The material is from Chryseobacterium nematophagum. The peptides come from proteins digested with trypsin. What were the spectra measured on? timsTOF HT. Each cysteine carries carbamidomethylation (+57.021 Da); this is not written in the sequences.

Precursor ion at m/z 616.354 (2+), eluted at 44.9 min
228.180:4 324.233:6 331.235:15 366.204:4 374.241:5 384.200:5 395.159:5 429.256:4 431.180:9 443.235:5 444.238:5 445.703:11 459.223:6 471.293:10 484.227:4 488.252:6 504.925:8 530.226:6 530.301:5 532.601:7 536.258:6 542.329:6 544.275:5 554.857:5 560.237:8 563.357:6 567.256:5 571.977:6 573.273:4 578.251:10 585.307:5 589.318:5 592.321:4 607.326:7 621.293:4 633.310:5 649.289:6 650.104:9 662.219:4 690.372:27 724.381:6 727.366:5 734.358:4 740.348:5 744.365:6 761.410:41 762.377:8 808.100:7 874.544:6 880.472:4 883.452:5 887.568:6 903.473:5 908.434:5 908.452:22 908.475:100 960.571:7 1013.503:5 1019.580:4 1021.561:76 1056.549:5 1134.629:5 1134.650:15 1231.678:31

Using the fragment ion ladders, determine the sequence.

With m/z 616.354 and charge 2+, the precursor has a neutral mass of 1230.693 Da.

The y series goes from the C-terminus, and its starting value is water plus a proton (19.018):
y(n) 331.235: +312.217 = maybe R + R
y(n) 589.318: +258.083 = maybe E + E
y(n) 690.372: +101.054 = T
y(n) 761.410: +71.038 = A
y(n) 908.475: +147.065 = F
y(n) 1021.561: +113.086 = L/I
y(n) 1134.650: +113.089 = L/I
Gap between the last y ion and the whole peptide (MH+): 97.05 = P

The b ladder begins at 1.007 (a proton) and is read from the N-terminus:
b(n) 324.233: +323.226 = an unassigned stretch
b(n) 471.293: +147.060 = F
b(n) 542.329: +71.036 = A

Putting the steps together: PLLFAT[258.083 Da][312.217 Da]. This is not a full sequence. L = Leu or Ile.

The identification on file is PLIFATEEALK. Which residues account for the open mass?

- EE: calculated 258.085, observed 258.083
- ALK: calculated 312.216, observed 312.217
Peptide mass: 1230.686 Da (calculated).

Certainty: 99%
Peak annotations: y3 (331.24) | y5 (589.32) | y6 (690.37) | y7 (761.41) | y8 (908.48) | y9 (1021.56) | y10 (1134.65) | b3 (324.23) | b4 (471.29) | b5 (542.33) | y7-17 (744.37) | b8-18 (883.45) | int ATEE (431.18)